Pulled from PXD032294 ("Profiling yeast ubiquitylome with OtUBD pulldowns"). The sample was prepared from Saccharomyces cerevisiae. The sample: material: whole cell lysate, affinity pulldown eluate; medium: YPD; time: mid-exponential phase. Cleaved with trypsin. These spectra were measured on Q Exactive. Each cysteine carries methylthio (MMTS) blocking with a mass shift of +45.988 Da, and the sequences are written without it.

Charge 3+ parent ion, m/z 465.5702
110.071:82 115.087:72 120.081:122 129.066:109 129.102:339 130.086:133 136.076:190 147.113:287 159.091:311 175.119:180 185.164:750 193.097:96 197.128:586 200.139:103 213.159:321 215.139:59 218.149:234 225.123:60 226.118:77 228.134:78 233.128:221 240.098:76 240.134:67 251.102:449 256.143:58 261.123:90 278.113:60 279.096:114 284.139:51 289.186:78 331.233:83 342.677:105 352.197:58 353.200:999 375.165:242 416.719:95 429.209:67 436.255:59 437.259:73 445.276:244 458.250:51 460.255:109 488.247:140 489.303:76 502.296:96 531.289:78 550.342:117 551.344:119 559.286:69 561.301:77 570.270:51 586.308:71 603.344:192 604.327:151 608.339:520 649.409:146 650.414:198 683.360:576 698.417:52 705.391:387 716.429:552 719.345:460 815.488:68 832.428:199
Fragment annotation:
175.119	y1 +R
458.250	y3 +WP
586.308	y4 +Q
683.360	y5 +P
200.139	b2 +AK
429.209	b4 +DN
159.091	Imm-W
Best hit: AKDNPWPQWPR
ID confidence: 90%
Mods: none
Elemental formula: C65H91N19O16
Monoisotopic mass: 1393.6891 Da
Error: -0.2 ppm
Bonds covered: 6 of 10
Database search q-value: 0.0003
From protein: Glutamate synthase [NADH] (GLT1, Q12680)
Position in protein: 1962-1972
Measured neutral mass: 1393.689 Da
Order not fixed by the main ion series: A1-K2, D3-N4, P5-W6, W9-P10